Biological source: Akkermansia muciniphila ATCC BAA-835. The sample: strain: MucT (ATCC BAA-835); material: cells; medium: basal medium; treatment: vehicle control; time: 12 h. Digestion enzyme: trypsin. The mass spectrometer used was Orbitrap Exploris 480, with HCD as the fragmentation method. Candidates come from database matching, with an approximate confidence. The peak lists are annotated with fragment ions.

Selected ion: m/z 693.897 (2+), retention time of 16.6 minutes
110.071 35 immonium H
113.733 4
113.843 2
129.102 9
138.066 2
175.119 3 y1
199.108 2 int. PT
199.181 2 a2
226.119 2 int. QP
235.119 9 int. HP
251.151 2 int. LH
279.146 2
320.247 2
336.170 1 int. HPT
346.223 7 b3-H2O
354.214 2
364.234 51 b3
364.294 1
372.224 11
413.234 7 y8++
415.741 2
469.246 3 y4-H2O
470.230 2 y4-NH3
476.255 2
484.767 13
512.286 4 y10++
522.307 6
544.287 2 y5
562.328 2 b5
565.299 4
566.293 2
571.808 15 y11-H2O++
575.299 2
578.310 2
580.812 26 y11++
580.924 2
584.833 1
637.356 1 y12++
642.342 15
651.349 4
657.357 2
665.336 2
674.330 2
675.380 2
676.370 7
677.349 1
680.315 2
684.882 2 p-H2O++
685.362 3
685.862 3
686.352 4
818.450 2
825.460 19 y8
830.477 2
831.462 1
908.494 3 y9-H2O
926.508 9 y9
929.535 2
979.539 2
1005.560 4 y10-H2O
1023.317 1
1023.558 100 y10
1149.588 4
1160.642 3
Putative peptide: LLHPTPALGSQPR (firm)
Calculated mass: 1385.7779 Da
Explained intensity: 69%
Cleavages seen: 7 of 12
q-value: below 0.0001
Taxon: Akkermansia muciniphila
Order taken from the database: P6-L8, G9-P12